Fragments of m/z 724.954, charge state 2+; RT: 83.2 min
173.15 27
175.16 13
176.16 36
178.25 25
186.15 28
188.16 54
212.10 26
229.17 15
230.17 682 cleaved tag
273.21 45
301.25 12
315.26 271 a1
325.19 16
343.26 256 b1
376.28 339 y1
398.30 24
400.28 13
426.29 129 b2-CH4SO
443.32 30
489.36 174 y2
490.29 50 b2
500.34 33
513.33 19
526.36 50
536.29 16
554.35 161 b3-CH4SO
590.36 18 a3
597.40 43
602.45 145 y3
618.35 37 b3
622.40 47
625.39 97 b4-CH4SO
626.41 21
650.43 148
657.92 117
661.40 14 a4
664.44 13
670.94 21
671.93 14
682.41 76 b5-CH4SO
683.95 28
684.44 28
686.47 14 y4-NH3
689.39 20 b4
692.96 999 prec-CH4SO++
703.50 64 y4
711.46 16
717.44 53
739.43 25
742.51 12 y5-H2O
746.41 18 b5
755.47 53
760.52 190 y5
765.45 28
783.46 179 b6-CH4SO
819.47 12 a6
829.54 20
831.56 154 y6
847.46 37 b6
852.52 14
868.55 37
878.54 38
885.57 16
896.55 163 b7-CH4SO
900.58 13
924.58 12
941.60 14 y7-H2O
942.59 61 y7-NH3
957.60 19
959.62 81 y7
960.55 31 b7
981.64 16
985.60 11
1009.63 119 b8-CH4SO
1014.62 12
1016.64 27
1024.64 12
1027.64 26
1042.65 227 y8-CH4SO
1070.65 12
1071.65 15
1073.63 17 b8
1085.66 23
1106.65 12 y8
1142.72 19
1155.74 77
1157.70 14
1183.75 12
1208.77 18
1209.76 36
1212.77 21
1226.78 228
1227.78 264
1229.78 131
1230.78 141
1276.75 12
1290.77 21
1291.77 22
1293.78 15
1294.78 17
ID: [TMT6plex]-LM[Oxidation]QAGTLIK[TMT6plex], probability 99%
Modifications: a TMT 6/10/11-plex tag on the N-terminus, oxidation on M2 and a TMT 6/10/11-plex tag on K9
Monoisotopic mass: 1447.8838 Da
Bonds covered: 8 of 8
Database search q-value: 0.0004
Protein match: Aconitate hydratase domain protein (Dhaf_1133, B8FZW9)
Residues: 428-436
Organism: Desulfitobacterium hafniense
Precursor neutral mass: 1447.893 Da
Order not fixed by the main ion series: none

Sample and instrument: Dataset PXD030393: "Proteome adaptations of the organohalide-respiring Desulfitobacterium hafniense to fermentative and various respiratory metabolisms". Taxon: Desulfitobacterium hafniense DCB-2. Experimental condition: strain: DCB-2; material: cells; extract: OFF-Gel peptide fraction; fraction: 12. The enzyme used for digestion was trypsin. Recorded with HCD fragmentation (instrument: Orbitrap Fusion Lumos).